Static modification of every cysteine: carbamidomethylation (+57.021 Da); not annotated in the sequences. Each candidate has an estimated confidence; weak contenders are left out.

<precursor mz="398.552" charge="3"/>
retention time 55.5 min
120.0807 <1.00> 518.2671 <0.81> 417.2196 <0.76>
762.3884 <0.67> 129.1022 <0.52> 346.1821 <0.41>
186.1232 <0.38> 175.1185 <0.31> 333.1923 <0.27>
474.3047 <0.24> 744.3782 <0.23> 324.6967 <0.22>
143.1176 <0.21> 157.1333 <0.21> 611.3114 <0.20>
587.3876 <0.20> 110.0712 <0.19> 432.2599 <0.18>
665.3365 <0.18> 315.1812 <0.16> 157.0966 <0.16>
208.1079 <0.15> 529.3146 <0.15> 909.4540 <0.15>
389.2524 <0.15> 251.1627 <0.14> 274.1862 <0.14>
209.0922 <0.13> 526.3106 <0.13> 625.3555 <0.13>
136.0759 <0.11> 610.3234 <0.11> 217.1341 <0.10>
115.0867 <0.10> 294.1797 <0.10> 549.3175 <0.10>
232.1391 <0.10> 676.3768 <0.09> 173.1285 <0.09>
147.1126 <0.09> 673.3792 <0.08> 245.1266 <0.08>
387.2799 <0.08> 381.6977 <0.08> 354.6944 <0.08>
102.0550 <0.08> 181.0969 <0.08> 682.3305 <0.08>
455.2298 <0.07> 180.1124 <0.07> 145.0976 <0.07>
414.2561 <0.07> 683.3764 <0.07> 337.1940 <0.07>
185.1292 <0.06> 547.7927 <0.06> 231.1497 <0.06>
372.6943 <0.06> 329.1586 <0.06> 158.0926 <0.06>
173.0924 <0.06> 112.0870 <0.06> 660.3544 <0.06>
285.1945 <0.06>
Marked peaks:
y1 175.12
y2 232.14
y3 346.18
y4 417.22
y5 518.27
y6 665.34
y7 762.39
y7 2+ 381.70
y8 909.45
y8 2+ 455.23
y10 2+ 547.79
b2 157.10
b3 285.19
b4 432.26
b5 529.31
b6 676.38
y1-NH3 158.09
y3-NH3 329.16
y7-H2O 744.38
y7-H2O 2+ 372.69
a2 129.10
internal TA-CO 145.10
internal TA 173.09
internal GK 186.12
internal FP-CO 217.13
internal FP 245.13
internal GKF 333.19
imm(R-NH3) 112.09
imm(F) 120.08
Shortlist:
* VGKFPFTANGR - high
Molecular formula: C55H84N16O14 | Explained intensity: 63% | Bonds covered: 10 of 10

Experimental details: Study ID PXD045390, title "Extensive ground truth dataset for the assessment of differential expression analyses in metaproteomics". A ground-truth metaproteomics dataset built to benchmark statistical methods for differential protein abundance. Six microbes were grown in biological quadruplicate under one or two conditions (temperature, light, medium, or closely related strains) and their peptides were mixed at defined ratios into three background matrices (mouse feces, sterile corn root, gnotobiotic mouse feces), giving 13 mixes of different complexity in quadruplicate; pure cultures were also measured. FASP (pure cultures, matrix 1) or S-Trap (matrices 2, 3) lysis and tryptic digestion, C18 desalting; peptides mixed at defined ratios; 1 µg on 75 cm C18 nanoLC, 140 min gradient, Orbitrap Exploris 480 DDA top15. Proteins were digested with trypsin. Instrument: Orbitrap Exploris 480; fragmentation: HCD.